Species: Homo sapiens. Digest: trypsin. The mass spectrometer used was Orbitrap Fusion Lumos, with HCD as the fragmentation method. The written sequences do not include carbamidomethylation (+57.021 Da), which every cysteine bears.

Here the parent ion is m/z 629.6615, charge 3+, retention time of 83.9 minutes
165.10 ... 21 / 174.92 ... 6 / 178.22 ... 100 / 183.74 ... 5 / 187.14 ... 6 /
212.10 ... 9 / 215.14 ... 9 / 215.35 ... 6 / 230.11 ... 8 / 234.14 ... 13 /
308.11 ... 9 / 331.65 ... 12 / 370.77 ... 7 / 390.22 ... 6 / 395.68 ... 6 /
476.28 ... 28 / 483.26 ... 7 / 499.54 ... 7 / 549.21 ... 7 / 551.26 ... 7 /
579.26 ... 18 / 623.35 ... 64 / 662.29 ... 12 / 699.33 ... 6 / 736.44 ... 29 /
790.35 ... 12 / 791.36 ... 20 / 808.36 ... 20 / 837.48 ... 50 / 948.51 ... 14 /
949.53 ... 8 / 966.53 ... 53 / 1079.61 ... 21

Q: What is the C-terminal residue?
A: It is lysine (K).

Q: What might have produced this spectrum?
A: FCTGLTQIETLFK[+114.0429]SK
Chance of being right: 0.99

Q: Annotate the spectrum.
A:
623.35 → y(4)
966.53 → y(7)
837.48 → y(6)
736.44 → y(5)
476.28 → y(3)
1079.61 → y(8)
808.36 → b(7)
579.26 → b(5)
948.51 → y(7)-H2O
234.14 → y(2)
790.35 → b(7)-H2O
308.11 → b(2)
215.14 → int. LT
212.10 → int. TQ-H2O
230.11 → int. TQ
551.26 → a(5)
390.22 → int. FK[+114.0429]
187.14 → int. LT-CO

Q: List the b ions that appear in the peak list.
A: b2, b5 and b7.

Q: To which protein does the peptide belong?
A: Creatine kinase B-type (CKB, P12277), residues 253 to 267.

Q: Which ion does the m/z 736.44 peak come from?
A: m/z 736.44 is due to y(5), that is, the last 5 residues (LFKSK), charge 1+.